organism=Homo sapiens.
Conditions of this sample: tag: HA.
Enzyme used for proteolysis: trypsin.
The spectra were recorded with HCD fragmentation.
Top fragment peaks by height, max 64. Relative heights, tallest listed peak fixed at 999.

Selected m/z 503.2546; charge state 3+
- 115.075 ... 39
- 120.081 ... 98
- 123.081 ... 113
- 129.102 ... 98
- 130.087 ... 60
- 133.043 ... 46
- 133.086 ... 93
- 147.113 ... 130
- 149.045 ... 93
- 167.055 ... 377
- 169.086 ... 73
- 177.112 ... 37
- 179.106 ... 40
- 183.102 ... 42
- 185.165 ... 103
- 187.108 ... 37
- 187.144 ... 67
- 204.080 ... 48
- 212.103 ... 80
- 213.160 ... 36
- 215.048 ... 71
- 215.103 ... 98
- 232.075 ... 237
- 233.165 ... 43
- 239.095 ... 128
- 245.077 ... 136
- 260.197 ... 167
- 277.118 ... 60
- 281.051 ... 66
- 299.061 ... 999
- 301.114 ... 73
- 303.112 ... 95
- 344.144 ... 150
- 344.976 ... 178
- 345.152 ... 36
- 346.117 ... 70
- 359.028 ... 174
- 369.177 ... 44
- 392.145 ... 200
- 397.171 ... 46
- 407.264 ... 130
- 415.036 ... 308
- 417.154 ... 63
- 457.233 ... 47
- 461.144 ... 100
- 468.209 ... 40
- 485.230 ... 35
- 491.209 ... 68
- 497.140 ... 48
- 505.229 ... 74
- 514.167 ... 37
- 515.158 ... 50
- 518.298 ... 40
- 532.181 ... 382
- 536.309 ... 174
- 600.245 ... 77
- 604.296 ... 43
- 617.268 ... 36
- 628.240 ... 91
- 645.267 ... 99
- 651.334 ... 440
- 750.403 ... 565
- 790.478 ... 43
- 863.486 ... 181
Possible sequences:
1. AC(cam)ANDLLVDEFLK	0.99
Mods: carbamidomethylation on C2
Calculated mass: 1506.7388 Da
Mass error: +2.1 ppm
Bonds covered: 11 of 12
Neutral mass: 1506.742 Da
What each peak is:
- 115.075 ... 39 ?
- 120.081 ... 98 immonium F
- 123.081 ... 113 ?
- 129.102 ... 98 y1-H2O
- 130.087 ... 60 y1-NH3
- 133.043 ... 46 immonium C(cam)
- 133.086 ... 93 ?
- 147.113 ... 130 y1
- 149.045 ... 93 ?
- 167.055 ... 377 ?
- 169.086 ... 73 ?
- 177.112 ... 37 ?
- 179.106 ... 40 ?
- 183.102 ... 42 ?
- 185.165 ... 103 ?
- 187.108 ... 37 ?
- 187.144 ... 67 ?
- 204.080 ... 48 a2
- 212.103 ... 80 ?
- 213.160 ... 36 ?
- 215.048 ... 71 ?
- 215.103 ... 98 ?
- 232.075 ... 237 b2
- 233.165 ... 43 ?
- 239.095 ... 128 ?
- 245.077 ... 136 ?
- 260.197 ... 167 y2
- 277.118 ... 60 ?
- 281.051 ... 66 ?
- 299.061 ... 999 ?
- 301.114 ... 73 internal AND
- 303.112 ... 95 b3
- 344.144 ... 150 internal VDE
- 344.976 ... 178 ?
- 345.152 ... 36 ?
- 346.117 ... 70 internal C(cam)AN
- 359.028 ... 174 ?
- 369.177 ... 44 ?
- 392.145 ... 200 internal DEF
- 397.171 ... 46 ?
- 407.264 ... 130 y3
- 415.036 ... 308 ?
- 417.154 ... 63 b4
- 457.233 ... 47 ?
- 461.144 ... 100 internal C(cam)AND
- 468.209 ... 40 ?
- 485.230 ... 35 ?
- 491.209 ... 68 internal VDEF
- 497.140 ... 48 ?
- 505.229 ... 74 internal DEFL
- 514.167 ... 37 b5-H2O
- 515.158 ... 50 b5-NH3
- 518.298 ... 40 y4-H2O
- 532.181 ... 382 b5
- 536.309 ... 174 y4
- 600.245 ... 77 ?
- 604.296 ... 43 ?
- 617.268 ... 36 a6
- 628.240 ... 91 b6-NH3
- 645.267 ... 99 b6
- 651.334 ... 440 y5
- 750.403 ... 565 y6
- 790.478 ... 43 ?
- 863.486 ... 181 y7